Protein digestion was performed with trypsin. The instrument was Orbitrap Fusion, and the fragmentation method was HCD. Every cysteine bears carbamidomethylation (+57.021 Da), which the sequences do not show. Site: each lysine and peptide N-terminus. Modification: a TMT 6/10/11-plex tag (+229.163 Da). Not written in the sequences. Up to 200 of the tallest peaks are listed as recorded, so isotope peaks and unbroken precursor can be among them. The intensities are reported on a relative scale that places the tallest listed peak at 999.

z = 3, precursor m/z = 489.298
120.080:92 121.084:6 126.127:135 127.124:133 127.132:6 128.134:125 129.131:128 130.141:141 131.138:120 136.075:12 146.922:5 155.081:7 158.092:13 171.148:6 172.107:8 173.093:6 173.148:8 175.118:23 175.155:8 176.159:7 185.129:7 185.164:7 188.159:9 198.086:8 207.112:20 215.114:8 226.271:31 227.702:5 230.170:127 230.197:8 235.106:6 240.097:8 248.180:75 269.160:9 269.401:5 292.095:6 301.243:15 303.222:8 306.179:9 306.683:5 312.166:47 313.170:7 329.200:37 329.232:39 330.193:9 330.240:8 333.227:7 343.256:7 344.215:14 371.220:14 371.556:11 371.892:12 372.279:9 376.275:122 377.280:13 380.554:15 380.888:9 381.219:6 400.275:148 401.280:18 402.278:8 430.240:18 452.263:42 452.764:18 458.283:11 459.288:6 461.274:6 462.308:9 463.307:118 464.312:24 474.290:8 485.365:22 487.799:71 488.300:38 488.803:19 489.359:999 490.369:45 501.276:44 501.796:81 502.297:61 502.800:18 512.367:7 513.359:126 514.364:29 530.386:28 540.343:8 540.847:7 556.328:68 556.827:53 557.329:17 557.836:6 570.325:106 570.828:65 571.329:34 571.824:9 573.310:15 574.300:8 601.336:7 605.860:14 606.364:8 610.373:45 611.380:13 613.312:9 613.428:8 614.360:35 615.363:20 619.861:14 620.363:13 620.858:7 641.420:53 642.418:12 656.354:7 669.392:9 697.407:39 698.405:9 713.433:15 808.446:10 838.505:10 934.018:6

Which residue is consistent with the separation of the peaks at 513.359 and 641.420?
Peak-to-peak difference 128.061; matches glutamine (Q), residue mass 128.059.

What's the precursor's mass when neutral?
Result 1464.872 Da; calc: (m/z − 1.00728) × 3.

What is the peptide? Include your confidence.
VALQQSFSK
Assignment confidence: 0.99

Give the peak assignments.
immonium F 120.080; immonium F M+1 121.084; reporter 126.127; reporter 127.124; reporter 127.132; reporter 128.134; reporter 129.131; reporter 130.141; reporter 131.138; internal AL 185.129; internal SF-CO 207.112; cleaved tag 230.170; internal SF 235.106; a1 301.243; a2 372.279; y1 376.275; y1 M+1 377.280; b2 400.275; b2 M+1 401.280; y2 463.307; y2 M+1 464.312; a3 485.365; b3 513.359; b3 M+1 514.364; y3 610.373; y3 M+1 611.380; b4 641.420; b4 M+1 642.418; y4 697.407; y4 M+1 698.405; y5-NH3 808.446